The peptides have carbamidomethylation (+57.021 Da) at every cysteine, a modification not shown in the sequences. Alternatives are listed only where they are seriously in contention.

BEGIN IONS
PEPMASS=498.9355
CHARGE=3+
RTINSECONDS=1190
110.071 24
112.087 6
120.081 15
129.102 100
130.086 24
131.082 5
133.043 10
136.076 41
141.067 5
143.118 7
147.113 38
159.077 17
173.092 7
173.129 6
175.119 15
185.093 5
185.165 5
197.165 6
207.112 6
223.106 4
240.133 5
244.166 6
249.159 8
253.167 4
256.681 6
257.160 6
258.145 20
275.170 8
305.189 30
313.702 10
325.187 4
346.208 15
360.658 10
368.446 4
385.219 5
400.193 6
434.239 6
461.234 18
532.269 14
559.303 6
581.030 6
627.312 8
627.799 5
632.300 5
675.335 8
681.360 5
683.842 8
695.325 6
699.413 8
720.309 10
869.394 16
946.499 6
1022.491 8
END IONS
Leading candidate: KIIRN[Deamidated]SSYADAQK
ID confidence: 0.90
Also possible: -
Modified residues: deamidation on N5
Monoisotopic mass: 1493.7838 Da
Explained intensity: 61%
Bond coverage: 9 of 12
Neutral mass: 1493.785 Da
Peak annotations:
- 129.10: y1-H2O
- 136.08: Imm-Y
- 147.11: y1
- 305.19: b5-NH3^2+
- 130.09: y1-NH3
- 258.15: y2-NH3
- 461.23: y4
- 869.39: y8
- 346.21: y3
- 532.27: y5
- 313.70: b5^2+
- 627.31: y11^2+
- 675.34: y12-NH3^2+
- 683.84: y12^2+
- 275.17: y2
- 695.33: y6
- 946.50: b8-NH3
- 257.16: y2-H2O
- 112.09: Imm-R-NH3
- 385.22: int IRN[Deamidated]

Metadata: Enzyme: trypsin. Spectra from Q Exactive Plus, fragmentation method HCD.